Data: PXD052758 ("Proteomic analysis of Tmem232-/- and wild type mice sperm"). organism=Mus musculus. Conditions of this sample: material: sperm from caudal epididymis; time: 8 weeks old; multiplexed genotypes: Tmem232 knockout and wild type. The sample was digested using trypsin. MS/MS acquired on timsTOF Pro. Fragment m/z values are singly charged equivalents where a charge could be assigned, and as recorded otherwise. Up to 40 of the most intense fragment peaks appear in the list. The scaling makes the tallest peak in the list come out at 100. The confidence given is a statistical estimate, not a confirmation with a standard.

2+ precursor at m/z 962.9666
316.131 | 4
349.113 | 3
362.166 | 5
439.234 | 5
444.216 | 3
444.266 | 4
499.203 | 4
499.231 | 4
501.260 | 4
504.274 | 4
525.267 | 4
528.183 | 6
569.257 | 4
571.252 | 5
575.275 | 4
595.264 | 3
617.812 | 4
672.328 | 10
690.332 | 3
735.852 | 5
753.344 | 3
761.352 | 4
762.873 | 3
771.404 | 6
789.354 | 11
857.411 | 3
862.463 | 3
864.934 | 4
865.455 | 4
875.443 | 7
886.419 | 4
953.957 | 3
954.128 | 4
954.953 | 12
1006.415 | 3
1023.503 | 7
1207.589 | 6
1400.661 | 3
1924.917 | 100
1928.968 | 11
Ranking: {"C(+57.02)LQSTQAIHDVFSQYK": "fairly confident"}
Elemental formula: C84H129N23O27S
Share of listed intensity explained: 58%
Bond coverage: 7 of 15
Precursor neutral mass: 1923.919 Da
Residues whose order the peaks leave open: C1-Q6, S13-K16
Ion assignments: 525.267: y4, 672.328: y5, 771.404: y6, 886.419: y7, 1023.503: y8, 1207.589: y10, 789.354: b7, 1400.661: b12, 569.257: b10-NH3 2+, 735.852: b13-NH3 2+, 953.957: parent-H2O 2+, 1924.917: parent, 499.231: int. HDVF